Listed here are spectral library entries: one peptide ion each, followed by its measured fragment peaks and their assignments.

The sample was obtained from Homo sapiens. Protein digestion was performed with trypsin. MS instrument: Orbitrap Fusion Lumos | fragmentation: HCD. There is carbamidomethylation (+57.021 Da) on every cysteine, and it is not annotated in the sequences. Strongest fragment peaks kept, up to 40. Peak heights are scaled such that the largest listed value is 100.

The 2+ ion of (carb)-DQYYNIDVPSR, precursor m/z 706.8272
[129.103,6.41]
[133.061,7.11]
[136.076,37.30] Y immonium
[143.118,24.01]
[159.040,20.24] b1+
[171.077,7.31]
[175.119,29.81] y1+
[176.067,12.94]
[178.232,13.93]
[226.083,10.29]
[244.093,31.13]
[259.104,7.43] a2+
[264.134,6.18]
[269.089,7.10] b2-H2O+
[270.073,9.42] b2-NH3+
[278.114,9.49] internal YN
[287.099,92.72] b2+
[299.140,6.95]
[306.182,26.10]
[334.176,12.93]
[342.178,21.07] y3-NH3+
[359.204,100.00] y3+
[387.130,9.09]
[407.157,6.13]
[422.168,10.02] a3+
[434.205,8.90]
[441.178,6.29] internal YYN
[450.163,30.69] b3+
[458.273,91.60] y4+
[475.227,12.14]
[573.301,43.87] y5+
[590.254,6.65]
[686.385,19.29] y6+
[783.402,7.84] y7-NH3+
[800.428,55.42] y7+
[804.388,7.05]
[963.491,62.26] y8+
[967.451,12.46]
[1080.535,13.95]
[1126.555,22.47] y9+
Confidence: 90%